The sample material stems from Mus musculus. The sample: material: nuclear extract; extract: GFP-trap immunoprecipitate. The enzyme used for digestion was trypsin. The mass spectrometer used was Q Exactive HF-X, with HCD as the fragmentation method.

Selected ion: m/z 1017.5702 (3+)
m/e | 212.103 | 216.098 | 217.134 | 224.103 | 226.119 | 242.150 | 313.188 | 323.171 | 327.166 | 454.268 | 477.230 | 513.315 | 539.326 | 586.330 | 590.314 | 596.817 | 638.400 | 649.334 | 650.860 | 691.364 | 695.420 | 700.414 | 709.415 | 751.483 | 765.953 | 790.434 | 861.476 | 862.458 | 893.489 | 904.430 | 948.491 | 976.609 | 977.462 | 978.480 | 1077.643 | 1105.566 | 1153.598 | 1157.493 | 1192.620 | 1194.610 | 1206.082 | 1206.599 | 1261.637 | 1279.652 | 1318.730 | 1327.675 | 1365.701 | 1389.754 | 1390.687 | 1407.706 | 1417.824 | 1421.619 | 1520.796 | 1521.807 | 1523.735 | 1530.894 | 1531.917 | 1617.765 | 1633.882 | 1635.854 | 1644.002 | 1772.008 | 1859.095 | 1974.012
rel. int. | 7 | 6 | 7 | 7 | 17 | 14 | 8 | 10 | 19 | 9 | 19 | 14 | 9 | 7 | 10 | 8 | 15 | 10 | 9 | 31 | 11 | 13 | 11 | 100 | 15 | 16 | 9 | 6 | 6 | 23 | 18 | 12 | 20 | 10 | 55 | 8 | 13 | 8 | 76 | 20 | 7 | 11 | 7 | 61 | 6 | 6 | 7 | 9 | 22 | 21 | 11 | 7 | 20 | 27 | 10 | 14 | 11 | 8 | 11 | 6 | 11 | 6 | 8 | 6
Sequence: RLPSALLPQTPGSVLLQSPFSAVTLDQSK
Estimated confidence: confident
Formula: C137H228N36O42
Calculated mass: 3049.6812 Da
Error: +2.5 ppm
Explained intensity: 72%
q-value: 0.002
Source protein: Sal-like protein 4 (Sall4, Q8BX22)
Residues: 330-358
Protein's organism: Mus musculus
Peptide ends: one end was not made by the enzyme
Peak annotations: 216.098 [int QS]; 226.119 [int PQ]; 242.150 [int LQ]; 327.166 [int PQT]; 454.268 [int PGSVL]; 477.230 [y4]; 539.326 [b10^2+]; 590.314 [y5]; 596.817 [y11^2+]; 638.400 [b6]; 650.860 [b13-H2O^2+]; 691.364 [y6]; 700.414 [b14-H2O^2+]; 709.415 [b14^2+]; 751.483 [b7]; 765.953 [b15^2+]; 790.434 [y7]; 861.476 [y8]; 948.491 [y9]; 976.609 [b9]; 1077.643 [b10]; 1192.620 [y11]; 1261.637 [y12-H2O]; 1279.652 [y12]; 1318.730 [b13]; 1390.687 [y13-NH3]; 1407.706 [y13]; 1417.824 [b14]; 1520.796 [y14]; 1521.807 [y14 isotope]; 1530.894 [b15]; 1633.882 [y15]; 1644.002 [b16]; 1772.008 [b17]; 1859.095 [b18]